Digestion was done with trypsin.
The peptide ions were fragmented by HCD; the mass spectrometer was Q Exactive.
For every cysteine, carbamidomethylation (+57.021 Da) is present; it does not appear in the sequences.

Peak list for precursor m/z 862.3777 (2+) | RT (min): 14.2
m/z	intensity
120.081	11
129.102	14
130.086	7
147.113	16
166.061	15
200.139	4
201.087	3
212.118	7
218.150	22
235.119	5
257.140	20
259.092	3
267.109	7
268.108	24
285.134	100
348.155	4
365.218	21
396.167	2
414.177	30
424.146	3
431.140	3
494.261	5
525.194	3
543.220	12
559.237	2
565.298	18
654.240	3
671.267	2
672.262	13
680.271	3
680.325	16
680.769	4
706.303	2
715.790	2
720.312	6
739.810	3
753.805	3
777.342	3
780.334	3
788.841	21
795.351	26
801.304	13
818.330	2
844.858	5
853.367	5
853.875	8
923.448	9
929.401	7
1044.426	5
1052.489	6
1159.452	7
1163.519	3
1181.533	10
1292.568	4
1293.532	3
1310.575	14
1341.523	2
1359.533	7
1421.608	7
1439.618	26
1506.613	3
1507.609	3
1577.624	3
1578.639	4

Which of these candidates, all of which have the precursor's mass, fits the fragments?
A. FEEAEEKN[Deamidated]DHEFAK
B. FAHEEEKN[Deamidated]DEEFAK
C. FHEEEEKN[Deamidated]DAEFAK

The peptide is FHEEEEKN[Deamidated]DAEFAK (C).

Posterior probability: 99%
Identified fragments: 120.081 imm F | 129.102 y(1)-H2O | 130.086 y(1)-NH3 | 147.113 y(1) | 200.139 y(2)-H2O | 201.087 int AE | 218.150 y(2) | 257.140 a(2) | 259.092 int EE | 267.109 int HE | 285.134 b(2) | 348.155 int AEF | 365.218 y(3) | 396.167 b(3)-H2O | 414.177 b(3) | 431.140 int N[Deamidated]DAE | 494.261 y(4) | 525.194 int HEEE | 543.220 b(4) | 565.298 y(5) | 671.267 b(11)-H2O 2+ | 672.262 b(5) | 680.271 b(11) 2+ | 680.325 y(6) | 680.769 b(11) 2+ isotope | 720.312 y(12) 2+ | 753.805 b(12) 2+ | 777.342 y(7)-H2O | 780.334 y(13)-NH3 2+ | 788.841 y(13) 2+ | 795.351 y(7) | 801.304 b(6) | 853.367 precursor-H2O 2+ | 853.875 precursor-H2O 2+ isotope | 923.448 y(8) | 929.401 b(7) | 1044.426 b(8) | 1052.489 y(9) | 1159.452 b(9) | 1163.519 y(10)-H2O | 1181.533 y(10) | 1292.568 y(11)-H2O | 1310.575 y(11) | 1341.523 b(11)-H2O | 1359.533 b(11) | 1421.608 y(12)-H2O | 1439.618 y(12) | 1506.613 b(12) | 1507.609 b(12) isotope